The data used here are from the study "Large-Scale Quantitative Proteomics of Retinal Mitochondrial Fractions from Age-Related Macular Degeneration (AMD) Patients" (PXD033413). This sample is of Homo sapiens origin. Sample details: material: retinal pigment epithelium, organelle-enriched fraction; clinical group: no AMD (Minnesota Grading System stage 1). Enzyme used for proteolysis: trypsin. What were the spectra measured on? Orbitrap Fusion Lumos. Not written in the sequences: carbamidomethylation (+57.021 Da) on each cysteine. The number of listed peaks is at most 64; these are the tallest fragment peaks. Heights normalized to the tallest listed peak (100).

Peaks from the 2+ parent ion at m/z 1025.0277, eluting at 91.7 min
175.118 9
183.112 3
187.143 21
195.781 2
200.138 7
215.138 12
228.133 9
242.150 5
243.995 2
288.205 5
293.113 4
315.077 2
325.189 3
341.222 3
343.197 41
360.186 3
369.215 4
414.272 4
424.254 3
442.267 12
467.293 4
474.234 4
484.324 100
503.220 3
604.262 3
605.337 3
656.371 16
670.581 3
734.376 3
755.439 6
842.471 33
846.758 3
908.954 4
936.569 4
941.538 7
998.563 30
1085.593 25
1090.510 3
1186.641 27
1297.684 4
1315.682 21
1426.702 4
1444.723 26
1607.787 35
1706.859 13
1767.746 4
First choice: TIQVYEETSGVSVGDPVLR [very strong, 99%]
Mods: none
Calculated mass: 2048.0426 Da
Precursor error: -0.9 ppm
Explained intensity: 91%
Bonds covered: 15 of 18
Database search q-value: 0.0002
Protein match: V-type proton ATPase catalytic subunit A (ATP6V1A, P38606)
Location: 63-81
Protein's organism: Homo sapiens
Termini: one end was not made by the enzyme
Ion assignments:
175.118 9 y(1)
183.112 3 none
187.143 21 a(2)
195.781 2 none
200.138 7 int(QV-CO)
215.138 12 b(2)
228.133 9 int(QV)
242.150 5 int(IQ)
243.995 2 none
288.205 5 y(2)
293.113 4 int(YE)
315.077 2 none
325.189 3 b(3)-H2O
341.222 3 none
343.197 41 b(3)
360.186 3 none
369.215 4 none
414.272 4 a(4)
424.254 3 b(4)-H2O
442.267 12 b(4)
467.293 4 y(4)-NH3
474.234 4 none
484.324 100 y(4)
503.220 3 none
604.262 3 none
605.337 3 none
656.371 16 y(6)
670.581 3 none
734.376 3 b(6)
755.439 6 y(7)
842.471 33 y(8)
846.758 3 none
908.954 4 y(17)-H2O(2+)
936.569 4 none
941.538 7 y(9)
998.563 30 y(10)
1085.593 25 y(11)
1090.510 3 b(10)-H2O
1186.641 27 y(12)
1297.684 4 y(13)-H2O
1315.682 21 y(13)
1426.702 4 y(14)-H2O
1444.723 26 y(14)
1607.787 35 y(15)
1706.859 13 y(16)
1767.746 4 none